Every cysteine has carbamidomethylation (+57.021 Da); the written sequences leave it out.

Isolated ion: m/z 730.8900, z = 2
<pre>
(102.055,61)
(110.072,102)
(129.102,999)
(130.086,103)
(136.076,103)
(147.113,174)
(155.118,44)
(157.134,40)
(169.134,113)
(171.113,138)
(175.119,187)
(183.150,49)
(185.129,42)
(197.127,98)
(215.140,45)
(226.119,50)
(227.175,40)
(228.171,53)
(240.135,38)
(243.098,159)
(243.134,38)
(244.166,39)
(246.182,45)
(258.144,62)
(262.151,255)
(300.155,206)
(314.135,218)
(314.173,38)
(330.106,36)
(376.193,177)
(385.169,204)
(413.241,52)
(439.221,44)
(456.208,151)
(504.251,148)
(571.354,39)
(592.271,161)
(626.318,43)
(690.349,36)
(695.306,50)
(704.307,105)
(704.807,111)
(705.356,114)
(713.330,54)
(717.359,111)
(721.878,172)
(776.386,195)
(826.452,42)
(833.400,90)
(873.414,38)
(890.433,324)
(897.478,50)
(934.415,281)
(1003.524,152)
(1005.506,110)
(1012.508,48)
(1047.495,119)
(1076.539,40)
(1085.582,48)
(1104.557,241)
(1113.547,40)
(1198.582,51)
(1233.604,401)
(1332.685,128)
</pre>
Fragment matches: 175.119 [y1 +R], 376.193 [y3 +SN], 592.271 [y5 +TD], 705.356 [y6 +I], 776.386 [y7 +A], 890.433 [y8 +N], 1003.524 [y9 +L], 1104.557 [y10 +T], 1233.604 [y11 +E], 1332.685 [y12 +V], 228.171 [b2 +KV], 571.354 [b5 +ETL], 1085.582 [b10], 873.414 [y8-17], 721.878 [p-18^2], 102.055 [Imm-E]
Rank 1: KVETLNAITDSNR (confident)
Molecular formula: C60H105N19O23; Order not fixed by the main ion series: T9-D10, S11-N12

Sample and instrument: Material from Nasonia vitripennis was analysed. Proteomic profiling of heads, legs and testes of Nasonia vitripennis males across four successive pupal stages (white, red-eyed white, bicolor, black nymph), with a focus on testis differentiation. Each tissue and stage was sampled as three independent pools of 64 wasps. Protease used: trypsin. Instrument of acquisition: Q Exactive HF.